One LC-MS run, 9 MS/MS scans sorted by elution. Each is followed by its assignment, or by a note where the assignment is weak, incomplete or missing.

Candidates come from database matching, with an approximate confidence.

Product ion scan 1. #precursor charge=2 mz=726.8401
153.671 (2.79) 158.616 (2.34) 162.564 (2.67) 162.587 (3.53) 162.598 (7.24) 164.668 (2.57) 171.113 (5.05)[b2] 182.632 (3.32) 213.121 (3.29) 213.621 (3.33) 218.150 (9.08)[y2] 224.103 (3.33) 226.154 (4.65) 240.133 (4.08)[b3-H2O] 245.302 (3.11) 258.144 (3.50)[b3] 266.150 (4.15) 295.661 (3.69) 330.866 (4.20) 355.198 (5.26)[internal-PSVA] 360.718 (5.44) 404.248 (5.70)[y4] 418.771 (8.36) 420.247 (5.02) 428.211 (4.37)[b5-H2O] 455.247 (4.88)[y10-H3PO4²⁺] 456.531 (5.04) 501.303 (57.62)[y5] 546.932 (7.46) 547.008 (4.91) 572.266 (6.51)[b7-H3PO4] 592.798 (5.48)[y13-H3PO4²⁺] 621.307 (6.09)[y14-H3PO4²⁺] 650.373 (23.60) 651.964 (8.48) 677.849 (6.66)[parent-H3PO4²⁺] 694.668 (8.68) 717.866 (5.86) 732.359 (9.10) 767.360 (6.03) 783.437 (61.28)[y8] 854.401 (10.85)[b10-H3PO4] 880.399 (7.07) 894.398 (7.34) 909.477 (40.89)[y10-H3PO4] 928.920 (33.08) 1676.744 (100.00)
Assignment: LGSSTGS[Phospho]PGQPSVAK, 99%

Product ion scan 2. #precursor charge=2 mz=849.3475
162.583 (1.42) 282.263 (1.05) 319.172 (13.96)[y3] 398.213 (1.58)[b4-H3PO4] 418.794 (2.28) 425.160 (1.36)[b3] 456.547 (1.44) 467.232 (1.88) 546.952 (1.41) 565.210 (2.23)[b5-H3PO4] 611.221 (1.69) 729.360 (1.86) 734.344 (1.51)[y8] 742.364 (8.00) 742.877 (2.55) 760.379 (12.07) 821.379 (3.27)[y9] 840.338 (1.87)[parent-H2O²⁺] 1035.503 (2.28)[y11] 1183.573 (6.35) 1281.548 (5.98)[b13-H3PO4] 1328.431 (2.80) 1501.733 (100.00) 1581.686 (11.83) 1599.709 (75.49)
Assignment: S[Phospho]RTAS[Phospho]LTSGGSVDGSR, 70% or SRT[Phospho]AS[Phospho]LTSGGSVDGSR, 15% or anything else, 15%

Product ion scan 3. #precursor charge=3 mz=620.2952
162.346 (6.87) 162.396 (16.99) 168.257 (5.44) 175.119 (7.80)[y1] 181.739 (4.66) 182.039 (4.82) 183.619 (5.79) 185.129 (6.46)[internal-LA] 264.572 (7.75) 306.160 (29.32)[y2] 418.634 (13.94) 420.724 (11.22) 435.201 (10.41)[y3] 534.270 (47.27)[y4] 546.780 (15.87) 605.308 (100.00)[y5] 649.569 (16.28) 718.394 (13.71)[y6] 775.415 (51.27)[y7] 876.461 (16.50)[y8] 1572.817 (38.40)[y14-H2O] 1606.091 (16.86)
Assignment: S[Phospho]TIQRSTETGLAVEMR, 45% or ST[Phospho]IQRSTETGLAVEMR, 25% or STIQRS[Phospho]TETGLAVEMR, 20% or STIQRST[Phospho]ETGLAVEMR, 10%

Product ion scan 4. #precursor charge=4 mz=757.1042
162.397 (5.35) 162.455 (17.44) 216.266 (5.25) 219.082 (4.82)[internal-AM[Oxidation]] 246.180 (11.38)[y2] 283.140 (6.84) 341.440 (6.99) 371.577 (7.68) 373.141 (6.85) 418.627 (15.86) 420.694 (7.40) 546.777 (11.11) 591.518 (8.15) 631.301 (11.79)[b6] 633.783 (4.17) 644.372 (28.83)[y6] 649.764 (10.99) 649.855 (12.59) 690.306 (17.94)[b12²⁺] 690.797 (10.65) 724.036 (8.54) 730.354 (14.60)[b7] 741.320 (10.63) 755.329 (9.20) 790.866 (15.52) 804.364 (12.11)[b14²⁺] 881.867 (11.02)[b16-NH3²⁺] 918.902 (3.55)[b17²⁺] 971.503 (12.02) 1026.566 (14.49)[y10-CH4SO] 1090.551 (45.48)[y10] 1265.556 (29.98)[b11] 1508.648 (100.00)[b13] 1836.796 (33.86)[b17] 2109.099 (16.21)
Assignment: HIDGAHVYENENEVGDGVDAM[Oxidation]INQGVVK, 90%

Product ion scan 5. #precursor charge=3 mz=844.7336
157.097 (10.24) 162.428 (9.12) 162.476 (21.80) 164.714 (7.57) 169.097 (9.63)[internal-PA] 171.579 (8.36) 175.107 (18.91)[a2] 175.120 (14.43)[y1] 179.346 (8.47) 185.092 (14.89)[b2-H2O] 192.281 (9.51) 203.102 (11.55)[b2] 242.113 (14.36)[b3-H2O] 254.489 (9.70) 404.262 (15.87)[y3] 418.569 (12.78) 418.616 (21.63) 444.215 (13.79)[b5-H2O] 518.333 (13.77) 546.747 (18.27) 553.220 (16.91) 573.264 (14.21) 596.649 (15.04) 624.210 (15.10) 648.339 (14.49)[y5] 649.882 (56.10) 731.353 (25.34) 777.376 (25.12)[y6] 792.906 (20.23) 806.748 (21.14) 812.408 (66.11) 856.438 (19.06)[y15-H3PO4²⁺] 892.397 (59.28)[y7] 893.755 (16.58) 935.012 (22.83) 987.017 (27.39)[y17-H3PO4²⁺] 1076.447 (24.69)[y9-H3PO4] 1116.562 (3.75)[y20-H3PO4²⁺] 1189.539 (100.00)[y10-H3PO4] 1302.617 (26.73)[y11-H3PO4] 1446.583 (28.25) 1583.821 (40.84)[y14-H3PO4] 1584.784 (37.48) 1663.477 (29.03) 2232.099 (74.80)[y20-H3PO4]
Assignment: TTGTTFNKPALLLS[Phospho]DDEEDTKR, 99%

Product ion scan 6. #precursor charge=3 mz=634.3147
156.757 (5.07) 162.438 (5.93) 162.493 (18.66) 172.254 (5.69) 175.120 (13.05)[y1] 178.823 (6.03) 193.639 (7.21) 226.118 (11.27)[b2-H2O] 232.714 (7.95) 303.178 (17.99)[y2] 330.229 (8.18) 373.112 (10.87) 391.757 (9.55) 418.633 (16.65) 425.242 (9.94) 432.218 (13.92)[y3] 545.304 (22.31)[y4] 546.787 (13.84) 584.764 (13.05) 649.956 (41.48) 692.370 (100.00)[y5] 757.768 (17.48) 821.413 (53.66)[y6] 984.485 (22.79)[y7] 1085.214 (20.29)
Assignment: DKETSKDIYEFIEQR, 99%

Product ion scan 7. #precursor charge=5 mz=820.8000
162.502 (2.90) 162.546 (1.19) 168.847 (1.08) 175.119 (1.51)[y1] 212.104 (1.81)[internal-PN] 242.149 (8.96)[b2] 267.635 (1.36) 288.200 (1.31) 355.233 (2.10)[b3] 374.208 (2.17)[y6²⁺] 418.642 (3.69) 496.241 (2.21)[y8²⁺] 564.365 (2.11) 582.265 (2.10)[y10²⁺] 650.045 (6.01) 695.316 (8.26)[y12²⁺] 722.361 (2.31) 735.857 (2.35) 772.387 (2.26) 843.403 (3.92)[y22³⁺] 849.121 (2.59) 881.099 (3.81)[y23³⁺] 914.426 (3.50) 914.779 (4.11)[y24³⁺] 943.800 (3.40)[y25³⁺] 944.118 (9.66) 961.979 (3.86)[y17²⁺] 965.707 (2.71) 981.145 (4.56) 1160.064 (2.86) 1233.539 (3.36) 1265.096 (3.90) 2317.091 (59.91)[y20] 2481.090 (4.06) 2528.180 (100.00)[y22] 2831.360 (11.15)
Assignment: LQLGTSQEGQTQSTLPNPC[Carbamidomethyl]HGHLLLPEGDEDESSLRR, 90%

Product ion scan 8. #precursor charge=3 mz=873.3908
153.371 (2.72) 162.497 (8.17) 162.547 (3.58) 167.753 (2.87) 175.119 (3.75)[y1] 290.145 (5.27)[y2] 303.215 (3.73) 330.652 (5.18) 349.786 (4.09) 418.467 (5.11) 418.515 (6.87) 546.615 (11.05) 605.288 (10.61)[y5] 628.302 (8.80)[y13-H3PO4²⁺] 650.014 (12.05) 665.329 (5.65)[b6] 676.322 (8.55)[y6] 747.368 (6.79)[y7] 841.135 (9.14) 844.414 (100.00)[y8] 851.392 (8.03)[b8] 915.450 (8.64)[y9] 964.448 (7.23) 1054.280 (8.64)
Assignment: EIHDVAGEIDSVS[Phospho]PSSAPAASVEDR, 65% or EIHDVAGEIDSVSPS[Phospho]SAPAASVEDR, 10% or EIHDVAGEIDSVSPSS[Phospho]APAASVEDR, 10% or EIHDVAGEIDS[Phospho]VSPSSAPAASVEDR, 5%

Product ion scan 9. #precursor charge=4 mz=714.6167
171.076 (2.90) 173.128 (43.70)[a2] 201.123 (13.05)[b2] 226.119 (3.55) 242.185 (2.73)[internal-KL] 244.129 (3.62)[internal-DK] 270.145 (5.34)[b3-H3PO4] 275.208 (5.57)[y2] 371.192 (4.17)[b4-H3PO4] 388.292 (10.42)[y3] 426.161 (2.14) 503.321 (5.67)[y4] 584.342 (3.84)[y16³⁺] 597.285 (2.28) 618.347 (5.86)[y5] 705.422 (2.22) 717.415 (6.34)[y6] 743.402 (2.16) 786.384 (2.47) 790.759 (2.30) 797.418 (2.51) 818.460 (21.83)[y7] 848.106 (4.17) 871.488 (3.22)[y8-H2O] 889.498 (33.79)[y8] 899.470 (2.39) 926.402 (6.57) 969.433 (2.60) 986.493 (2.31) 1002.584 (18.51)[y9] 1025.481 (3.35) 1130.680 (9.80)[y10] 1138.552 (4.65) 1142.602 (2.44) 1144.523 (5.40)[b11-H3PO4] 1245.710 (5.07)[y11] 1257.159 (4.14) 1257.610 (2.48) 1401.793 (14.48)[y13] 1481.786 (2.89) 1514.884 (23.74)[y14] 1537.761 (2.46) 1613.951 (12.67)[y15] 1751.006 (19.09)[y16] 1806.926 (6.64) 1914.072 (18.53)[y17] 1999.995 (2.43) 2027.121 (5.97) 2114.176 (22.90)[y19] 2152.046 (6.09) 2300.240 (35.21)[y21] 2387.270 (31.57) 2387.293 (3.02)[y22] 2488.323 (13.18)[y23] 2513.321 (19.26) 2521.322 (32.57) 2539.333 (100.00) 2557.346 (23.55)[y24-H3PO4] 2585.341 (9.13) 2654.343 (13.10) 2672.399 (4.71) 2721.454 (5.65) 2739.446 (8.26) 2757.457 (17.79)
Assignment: SLS[Phospho]TSGESLYHVLGVDKLATVDDIKK, 55% or SLSTSGES[Phospho]LYHVLGVDKLATVDDIKK, 15% or SLST[Phospho]SGESLYHVLGVDKLATVDDIKK, 15% or SLSTS[Phospho]GESLYHVLGVDKLATVDDIKK, 10%

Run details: The biological source of the sample is Carassius carassius. Recorded for this sample: material: brain; extract: phosphopeptides (TiO2 enrichment). Protease: trypsin. Acquisition instrument: Q Exactive.